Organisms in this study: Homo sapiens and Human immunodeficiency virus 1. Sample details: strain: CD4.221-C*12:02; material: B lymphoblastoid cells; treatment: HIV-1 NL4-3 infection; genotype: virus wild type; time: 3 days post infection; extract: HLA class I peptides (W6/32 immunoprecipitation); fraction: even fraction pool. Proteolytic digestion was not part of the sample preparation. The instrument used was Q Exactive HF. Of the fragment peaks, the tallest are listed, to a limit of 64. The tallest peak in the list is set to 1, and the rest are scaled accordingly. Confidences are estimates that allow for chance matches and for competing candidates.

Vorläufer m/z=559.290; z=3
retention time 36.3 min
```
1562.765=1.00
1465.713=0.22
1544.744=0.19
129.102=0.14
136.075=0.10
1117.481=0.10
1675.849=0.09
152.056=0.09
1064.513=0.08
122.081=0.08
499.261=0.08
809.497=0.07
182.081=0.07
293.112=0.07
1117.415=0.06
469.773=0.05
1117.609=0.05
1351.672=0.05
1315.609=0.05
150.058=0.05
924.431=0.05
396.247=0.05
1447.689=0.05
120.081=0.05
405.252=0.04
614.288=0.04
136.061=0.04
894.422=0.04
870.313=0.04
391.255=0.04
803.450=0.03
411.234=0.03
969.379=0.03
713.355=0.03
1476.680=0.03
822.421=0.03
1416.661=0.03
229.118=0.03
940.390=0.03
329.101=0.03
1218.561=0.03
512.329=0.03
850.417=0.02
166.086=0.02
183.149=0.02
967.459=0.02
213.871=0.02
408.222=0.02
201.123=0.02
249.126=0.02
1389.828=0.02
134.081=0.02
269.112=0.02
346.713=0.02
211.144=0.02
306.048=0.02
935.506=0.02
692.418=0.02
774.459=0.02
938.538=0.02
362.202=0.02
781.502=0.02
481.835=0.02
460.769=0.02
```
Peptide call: LPNGRVYYVDHNTK
How sure: very high, 99%
Molecular formula: C75H114N22O22
Theoretical neutral mass: 1674.8478 Da
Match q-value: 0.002
Measured neutral mass: 1674.848 Da
Ions assigned: {"362.202": "y3", "499.261": "y4", "614.288": "y5", "713.355": "y6", "1351.672": "y11", "1465.713": "y12", "1562.765": "y13", "211.144": "b2", "129.102": "y1-H2O", "1544.744": "y13-H2O", "183.149": "a2", "1675.849": "parent", "136.075": "imm. Y"}